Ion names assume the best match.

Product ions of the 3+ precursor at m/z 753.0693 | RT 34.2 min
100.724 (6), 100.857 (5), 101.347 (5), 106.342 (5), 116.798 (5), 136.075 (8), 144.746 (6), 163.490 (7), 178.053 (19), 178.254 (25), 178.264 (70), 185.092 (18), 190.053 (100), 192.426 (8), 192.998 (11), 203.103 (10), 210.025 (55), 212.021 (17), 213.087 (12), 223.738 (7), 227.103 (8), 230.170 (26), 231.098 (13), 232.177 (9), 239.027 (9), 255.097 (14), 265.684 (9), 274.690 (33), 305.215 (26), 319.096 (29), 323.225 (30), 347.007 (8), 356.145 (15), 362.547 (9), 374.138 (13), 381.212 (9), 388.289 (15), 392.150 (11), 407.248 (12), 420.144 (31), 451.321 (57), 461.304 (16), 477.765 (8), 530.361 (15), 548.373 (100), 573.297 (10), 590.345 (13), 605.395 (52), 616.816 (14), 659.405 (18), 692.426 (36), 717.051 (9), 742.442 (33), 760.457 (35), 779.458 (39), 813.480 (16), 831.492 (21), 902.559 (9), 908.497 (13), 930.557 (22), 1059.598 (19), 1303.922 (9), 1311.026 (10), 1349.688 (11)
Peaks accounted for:
- b1, 190.05
- ET-CO internal, 203.10
- ET-H2O internal, 213.09
- ET internal, 231.10
- b2-CH4SO, 255.10
- y2²⁺, 274.69
- tag ion, 305.22
- b2, 319.10
- b3-CH4SO, 356.15
- a3, 392.15
- b3, 420.14
- y1, 451.32
- y2-H2O, 530.36
- y2, 548.37
- y3, 605.40
- b8-H2O²⁺, 616.82
- PK[+304.2071]E internal, 659.41
- y4, 692.43
- ETPK[+304.2071] internal, 760.46
- y5, 779.46
- PK[+304.2071]ETA internal, 831.49
- y6, 908.50
- PK[+304.2071]ETAV internal, 930.56
- b9, 1349.69
Matches:
1) [+42.0106]-M[+15.9949]ETPK[+304.2071]ETAVESSGPK[+304.2071] - 99%
Modified residues: acetylation on the N-terminus, oxidation on M1, a TMTpro tag on K5 and a TMTpro tag on K15 | Precursor mass error: +2.5 ppm | Explained intensity: 55% | Cleavages seen: 9 of 14 | Measured neutral mass: 2256.186 Da | Order taken from the database: P4-V9

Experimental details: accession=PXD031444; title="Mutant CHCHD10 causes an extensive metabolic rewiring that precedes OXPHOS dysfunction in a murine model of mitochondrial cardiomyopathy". The sample was prepared from Mus musculus. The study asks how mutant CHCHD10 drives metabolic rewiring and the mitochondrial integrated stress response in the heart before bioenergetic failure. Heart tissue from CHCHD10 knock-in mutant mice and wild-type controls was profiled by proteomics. The sample: material: heart. Digestion: trypsin. Instrument = Orbitrap Fusion Lumos; fragmentation = HCD.